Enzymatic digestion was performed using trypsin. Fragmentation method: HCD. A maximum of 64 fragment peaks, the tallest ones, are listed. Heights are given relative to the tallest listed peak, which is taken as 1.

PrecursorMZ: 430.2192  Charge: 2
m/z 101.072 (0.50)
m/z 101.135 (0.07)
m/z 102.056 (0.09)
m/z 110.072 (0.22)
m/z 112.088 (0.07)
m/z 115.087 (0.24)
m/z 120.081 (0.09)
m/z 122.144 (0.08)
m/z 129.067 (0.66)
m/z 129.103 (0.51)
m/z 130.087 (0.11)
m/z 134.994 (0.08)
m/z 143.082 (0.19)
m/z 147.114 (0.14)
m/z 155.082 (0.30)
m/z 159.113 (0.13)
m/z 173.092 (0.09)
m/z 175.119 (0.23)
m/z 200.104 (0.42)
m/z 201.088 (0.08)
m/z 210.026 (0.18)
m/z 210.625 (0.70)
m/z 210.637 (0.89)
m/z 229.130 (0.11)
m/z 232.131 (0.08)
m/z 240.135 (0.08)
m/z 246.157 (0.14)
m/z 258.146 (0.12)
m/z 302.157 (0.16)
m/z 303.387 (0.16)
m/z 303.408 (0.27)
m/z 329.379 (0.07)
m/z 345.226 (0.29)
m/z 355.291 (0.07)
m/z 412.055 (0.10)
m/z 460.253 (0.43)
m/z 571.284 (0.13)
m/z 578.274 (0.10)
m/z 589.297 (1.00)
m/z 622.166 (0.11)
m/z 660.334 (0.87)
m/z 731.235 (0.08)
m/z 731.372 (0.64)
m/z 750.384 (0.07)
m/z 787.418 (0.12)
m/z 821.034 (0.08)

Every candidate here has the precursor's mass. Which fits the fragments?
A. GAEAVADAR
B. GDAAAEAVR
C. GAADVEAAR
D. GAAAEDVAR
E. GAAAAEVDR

GAAAEDVAR, candidate D.

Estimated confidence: secure
Interpreted peaks:
* 589.297 = y5
* 660.334 = y6
* 129.067 = b2
* 731.372 = y7
* 101.072 = a2
* 460.253 = y4
* 200.104 = b3
* 345.226 = y3
* 115.087 = internal AA-CO
* 175.119 = y1
* 143.082 = internal AA
* 246.157 = y2
* 571.284 = y5-H2O
* 229.130 = y2-NH3
* 173.092 = internal AE-CO
* 102.056 = imm. E
* 201.088 = internal AE
* 112.088 = imm. R-NH3